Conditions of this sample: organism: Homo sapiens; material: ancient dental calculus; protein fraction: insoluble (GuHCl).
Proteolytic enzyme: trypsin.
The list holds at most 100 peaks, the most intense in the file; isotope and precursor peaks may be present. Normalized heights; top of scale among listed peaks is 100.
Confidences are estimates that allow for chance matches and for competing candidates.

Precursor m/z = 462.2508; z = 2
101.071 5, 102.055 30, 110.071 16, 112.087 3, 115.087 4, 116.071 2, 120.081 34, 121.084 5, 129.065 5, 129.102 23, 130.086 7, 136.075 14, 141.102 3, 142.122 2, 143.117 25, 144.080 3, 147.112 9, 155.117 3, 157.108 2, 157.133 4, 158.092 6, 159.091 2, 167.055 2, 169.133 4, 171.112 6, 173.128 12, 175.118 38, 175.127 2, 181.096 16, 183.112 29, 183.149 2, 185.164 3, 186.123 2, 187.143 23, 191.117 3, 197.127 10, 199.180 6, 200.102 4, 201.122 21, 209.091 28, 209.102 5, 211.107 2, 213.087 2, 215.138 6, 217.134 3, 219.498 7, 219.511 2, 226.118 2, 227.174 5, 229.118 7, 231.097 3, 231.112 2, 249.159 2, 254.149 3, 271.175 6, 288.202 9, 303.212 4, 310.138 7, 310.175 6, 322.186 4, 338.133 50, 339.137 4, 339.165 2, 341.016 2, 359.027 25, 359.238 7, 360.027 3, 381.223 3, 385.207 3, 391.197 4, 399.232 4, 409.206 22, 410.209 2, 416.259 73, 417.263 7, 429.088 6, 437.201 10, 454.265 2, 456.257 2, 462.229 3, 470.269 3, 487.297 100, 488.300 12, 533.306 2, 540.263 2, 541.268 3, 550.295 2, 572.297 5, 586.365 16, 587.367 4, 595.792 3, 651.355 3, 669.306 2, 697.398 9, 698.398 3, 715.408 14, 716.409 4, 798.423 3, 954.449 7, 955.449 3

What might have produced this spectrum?
(-17.03)-QPEVAGALR (very high)

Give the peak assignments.
101.071  imm. Q
102.055  imm. E
112.087  imm. R-NH3
129.065  internal AG
143.117  internal VA-CO
157.108  y1-H2O
158.092  y1-NH3
171.112  internal VA
175.118  y1
181.096  a2
200.102  internal AGA
201.122  internal EV-CO
209.091  b2
211.107  internal EV-H2O
229.118  internal EV
271.175  y2-NH3
288.202  y2
310.138  a3
338.133  b3
339.137  b3+i
359.238  y3
399.232  y4-NH3
409.206  a4
410.209  a4+i
416.259  y4
417.263  y4+i
437.201  b4
470.269  y5-NH3
487.297  y5
488.300  y5+i
586.365  y6
587.367  y6+i
697.398  y7-H2O
698.398  y7-H2O+i
715.408  y7
716.409  y7+i

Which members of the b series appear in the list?
b2, b3 and b4.